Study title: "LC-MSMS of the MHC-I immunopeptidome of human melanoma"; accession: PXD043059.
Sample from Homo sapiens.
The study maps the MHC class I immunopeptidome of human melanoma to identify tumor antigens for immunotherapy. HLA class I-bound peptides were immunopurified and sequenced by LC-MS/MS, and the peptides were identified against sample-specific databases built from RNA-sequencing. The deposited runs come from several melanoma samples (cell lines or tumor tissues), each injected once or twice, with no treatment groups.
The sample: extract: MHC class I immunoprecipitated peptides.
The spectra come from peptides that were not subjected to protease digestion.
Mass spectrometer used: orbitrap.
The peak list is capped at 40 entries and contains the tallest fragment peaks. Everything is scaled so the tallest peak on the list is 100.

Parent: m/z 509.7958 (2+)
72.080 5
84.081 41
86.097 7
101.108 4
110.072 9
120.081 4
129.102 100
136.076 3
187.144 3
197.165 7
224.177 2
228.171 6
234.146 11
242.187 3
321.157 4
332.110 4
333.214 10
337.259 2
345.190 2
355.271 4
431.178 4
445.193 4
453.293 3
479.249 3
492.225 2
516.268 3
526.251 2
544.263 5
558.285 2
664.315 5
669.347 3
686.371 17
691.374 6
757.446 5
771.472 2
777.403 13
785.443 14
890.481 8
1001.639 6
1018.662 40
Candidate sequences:
1. KLLSEDVKS	0.99
Chemical formula: C44H79N11O16
Calculated mass: 1017.5706 Da
Precursor mass error: +6.3 ppm
Explained intensity: 44%
Bond coverage: 5 of 8
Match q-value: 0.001
Protein: Tyrosine-protein phosphatase non-receptor type 2 (PTPN2, P17706)
Location: 144-152
Measured neutral mass: 1017.577 Da
Order not fixed by the main ion series: S4-D6, K8-S9
Annotated peaks: immonium V (72.08), immonium K-NH3 (84.08), immonium L/I (86.10), a1 (101.11), b2-H2O (224.18), y2 (234.15), b2 (242.19), internal SED (332.11), y3 (333.21), b3-H2O (337.26), b3 (355.27), internal SEDV (431.18), internal LSED (445.19), y6 (664.32), b6-NH3 (669.35), b6 (686.37), a7 (757.45), y7 (777.40), b7 (785.44), y8 (890.48)